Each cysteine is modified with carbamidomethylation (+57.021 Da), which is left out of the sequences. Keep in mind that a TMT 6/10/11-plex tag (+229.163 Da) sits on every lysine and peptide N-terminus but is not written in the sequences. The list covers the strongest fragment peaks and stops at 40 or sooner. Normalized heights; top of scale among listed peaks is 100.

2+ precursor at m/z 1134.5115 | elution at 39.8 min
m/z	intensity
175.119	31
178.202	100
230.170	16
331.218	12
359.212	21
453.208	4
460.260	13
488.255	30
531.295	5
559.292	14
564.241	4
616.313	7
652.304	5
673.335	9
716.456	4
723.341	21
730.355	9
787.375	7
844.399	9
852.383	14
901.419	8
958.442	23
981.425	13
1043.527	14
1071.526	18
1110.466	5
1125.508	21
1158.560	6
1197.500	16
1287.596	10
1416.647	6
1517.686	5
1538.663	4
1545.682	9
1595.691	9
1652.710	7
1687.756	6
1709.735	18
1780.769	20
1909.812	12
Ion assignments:
- y1, 175.119
- y3, 453.208
- y5, 652.304
- y6, 723.341
- y7, 852.383
- y8, 981.425
- y9, 1110.466
- y10, 1197.500
- y15, 1538.663
- y16, 1595.691
- y17, 1652.710
- y18, 1709.735
- y19, 1780.769
- y20, 1909.812
- b1, 359.212
- b2, 488.255
- b3, 559.292
- b4, 616.313
- b5, 673.335
- b6, 730.355
- b7, 787.375
- b8, 844.399
- b9, 901.419
- b10, 958.442
- b11, 1071.526
- b12, 1158.560
- b13, 1287.596
- b14, 1416.647
- b15, 1545.682
- b17, 1687.756
- y4-NH3, 564.241
- a1, 331.218
- a2, 460.260
- a3, 531.295
- a11, 1043.527
- a15, 1517.686
- precursor-H2O^2, 1125.508
- whole tag, 230.170
Peptide: EEAGGGGGGGISEEEAAQYDR 99%
Modified residues: only the fixed ones
Chemical formula: C89[13C]4H143N26[15N]O39
Theoretical neutral mass: 2267.0141 Da
Explained intensity: 82%
Cleavages seen: 19 of 20
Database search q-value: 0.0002
Order not shown by the fragments: Y19-D20

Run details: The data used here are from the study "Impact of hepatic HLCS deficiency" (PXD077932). Species: Mus musculus. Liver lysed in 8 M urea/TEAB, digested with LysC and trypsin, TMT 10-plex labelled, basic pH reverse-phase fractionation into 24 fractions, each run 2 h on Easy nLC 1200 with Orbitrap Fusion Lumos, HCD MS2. Recorded for this sample: run type: fraction series; material: liver; genotype: Hlcs floxed; time: 24 h fasted; tmt mix: eGFP-injected control and iCre-injected Hlcs liver knockout; fraction: 10. Protein cleavage by trypsin. Instrument: Orbitrap Fusion Lumos, HCD.